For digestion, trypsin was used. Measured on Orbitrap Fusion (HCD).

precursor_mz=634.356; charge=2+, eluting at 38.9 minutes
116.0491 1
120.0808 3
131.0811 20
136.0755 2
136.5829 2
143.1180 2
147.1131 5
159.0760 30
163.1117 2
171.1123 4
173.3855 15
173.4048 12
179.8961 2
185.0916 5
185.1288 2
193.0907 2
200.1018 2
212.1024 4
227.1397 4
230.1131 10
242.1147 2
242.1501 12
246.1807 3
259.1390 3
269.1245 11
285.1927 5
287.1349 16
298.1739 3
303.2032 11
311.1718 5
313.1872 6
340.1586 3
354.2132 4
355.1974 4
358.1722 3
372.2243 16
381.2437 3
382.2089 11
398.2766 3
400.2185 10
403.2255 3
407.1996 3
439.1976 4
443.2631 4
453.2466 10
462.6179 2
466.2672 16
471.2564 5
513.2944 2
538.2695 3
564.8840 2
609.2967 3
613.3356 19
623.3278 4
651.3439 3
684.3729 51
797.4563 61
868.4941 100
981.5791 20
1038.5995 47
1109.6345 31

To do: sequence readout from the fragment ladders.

The precursor at m/z 634.356 with charge 2+ has a neutral mass of 1266.697 Da.

y ions read from the C-terminal end; the starting point is water plus a proton (19.018):
y1 147.1131: +128.0953 = K
y2 246.1807: +99.0676 = V
y3 303.2032: +57.0225 = G
y4 466.2672: +163.0640 = Y
y5 613.3356: +147.0684 = F
y6 684.3729: +71.0373 = A
y7 797.4563: +113.0834 = L/I
y8 868.4941: +71.0378 = A
y9 981.5791: +113.0850 = L/I
y10 1038.5995: +57.0204 = G
y11 1109.6345: +71.0350 = A
Mass difference, last y ion to MH+: 158.07 = possibly A + S, or G + T

The b series goes from the N-terminus, and its starting value is a proton (1.007):
b2 159.0760: +158.0687 = possibly A + S, or G + T
b3 230.1131: +71.0371 = A
b4 287.1349: +57.0218 = G
b5 400.2185: +113.0836 = L/I
b6 471.2564: +71.0379 = A

Together the steps give [158.0687 Da]AGLALAFYGVK, with each open stretch written as its mass. I and L are not distinguished.

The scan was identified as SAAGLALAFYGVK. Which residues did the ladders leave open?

SA weighs 158.069, for the gap of 158.0687.
Total: 1266.697 Da calculated, 1266.697 Da from the precursor.

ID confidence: 0.99
Explained peaks: 147.1131 y1 +K, 246.1807 y2 +V, 303.2032 y3 +G, 466.2672 y4 +Y, 613.3356 y5 +F, 684.3729 y6 +A, 797.4563 y7 +L, 868.4941 y8 +A, 981.5791 y9 +L, 1038.5995 y10 +G, 1109.6345 y11 +A, 159.0760 b2 +SA, 230.1131 b3 +A, 287.1349 b4 +G, 400.2185 b5 +L, 471.2564 b6 +A, 285.1927 y3-H2O, 212.1024 b3-H2O, 269.1245 b4-H2O, 382.2089 b5-H2O, 453.2466 b6-H2O, 131.0811 a2, 259.1390 a4, 372.2243 a5, 443.2631 a6, 143.1180 internal GL-CO, 171.1123 internal GL, 185.1288 internal LA, 200.1018 internal AAG, 242.1501 internal AGL, 313.1872 internal AAGL, 439.1976 internal AFYG, 120.0808 imm. F, 136.0755 imm. Y